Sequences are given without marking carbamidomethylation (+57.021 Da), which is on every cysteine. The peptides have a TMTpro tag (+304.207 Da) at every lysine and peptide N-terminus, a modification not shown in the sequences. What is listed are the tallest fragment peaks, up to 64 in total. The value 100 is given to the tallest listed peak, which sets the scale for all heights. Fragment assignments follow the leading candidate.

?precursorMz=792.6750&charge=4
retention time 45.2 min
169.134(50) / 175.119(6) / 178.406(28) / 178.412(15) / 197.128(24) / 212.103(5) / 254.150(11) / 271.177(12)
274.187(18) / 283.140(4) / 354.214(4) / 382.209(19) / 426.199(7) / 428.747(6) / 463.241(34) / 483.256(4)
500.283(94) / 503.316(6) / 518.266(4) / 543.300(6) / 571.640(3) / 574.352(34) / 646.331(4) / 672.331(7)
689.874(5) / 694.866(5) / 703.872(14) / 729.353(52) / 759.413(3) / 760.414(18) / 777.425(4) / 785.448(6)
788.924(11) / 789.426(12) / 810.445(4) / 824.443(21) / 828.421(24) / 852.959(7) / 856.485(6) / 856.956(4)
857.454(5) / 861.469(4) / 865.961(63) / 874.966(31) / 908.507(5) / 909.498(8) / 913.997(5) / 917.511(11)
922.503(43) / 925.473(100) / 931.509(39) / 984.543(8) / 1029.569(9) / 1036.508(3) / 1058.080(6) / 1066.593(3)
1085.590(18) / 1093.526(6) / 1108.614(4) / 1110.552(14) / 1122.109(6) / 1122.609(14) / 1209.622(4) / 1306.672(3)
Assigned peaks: 175.119 = y1, 274.187 = y2, 500.283 = y4, 672.331 = y6, 729.353 = y7, 828.421 = y8, 925.473 = y9, 463.241 = y9^2+, 1110.552 = y11, 1209.622 = y12, 1306.672 = y13, 503.316 = b2, 574.352 = b3, 785.448 = b5, 856.485 = b6, 984.543 = b7, 1085.590 = b8, 703.872 = b11^2+, 760.414 = b12^2+, 788.924 = b13^2+, 824.443 = b14^2+, 874.966 = b15^2+, 931.509 = b16^2+, 1029.569 = b18^2+, 1058.080 = b19^2+, 1122.109 = b20^2+, 483.256 = y4-NH3, 1036.508 = y10-NH3, 518.266 = y10-H2O^2+, 1093.526 = y11-NH3, 694.866 = b11-H2O^2+, 865.961 = b15-H2O^2+, 922.503 = b16-H2O^2+, 169.134 = int. PV-CO, 197.128 = int. PV, 212.103 = int. PN, 254.150 = int. PVG, 283.140 = int. APN, 382.209 = int. PVGQ, 426.199 = int. PVGGD, 789.426 = b13^2+ M+1, 1122.609 = b20^2+ M+1
Candidate peptides:
  PTAPNAQTPSHLGATLPVGQPVGGDPEVR: 99%
Molecular formula: C132[13C]7H224N38[15N]2O44
Calculated mass: 3166.6696 Da
Precursor error: +0.4 ppm
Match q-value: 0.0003
Protein match: SHC-transforming protein 1 (SHC1, P29353)
Species: Homo sapiens
Measured neutral mass: 3166.671 Da

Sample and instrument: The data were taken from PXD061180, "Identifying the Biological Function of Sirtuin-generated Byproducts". The specimen is from Homo sapiens. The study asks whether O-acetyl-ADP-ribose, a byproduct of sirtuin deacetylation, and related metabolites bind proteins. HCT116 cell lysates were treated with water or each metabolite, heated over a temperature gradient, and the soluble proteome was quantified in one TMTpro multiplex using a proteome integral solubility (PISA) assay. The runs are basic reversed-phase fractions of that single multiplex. The sample: strain: HCT116; material: cell lysate; extract: soluble fraction after 48-58 °C heat gradient; multiplexed treatments: water control, O-acetyl-ADP-ribose, ADP-ribose, nicotinamide, NAD, AMP (1 mM each). Enzymatic digestion was performed using trypsin. Tandem mass spectra were obtained on Orbitrap Fusion Lumos by means of HCD fragmentation.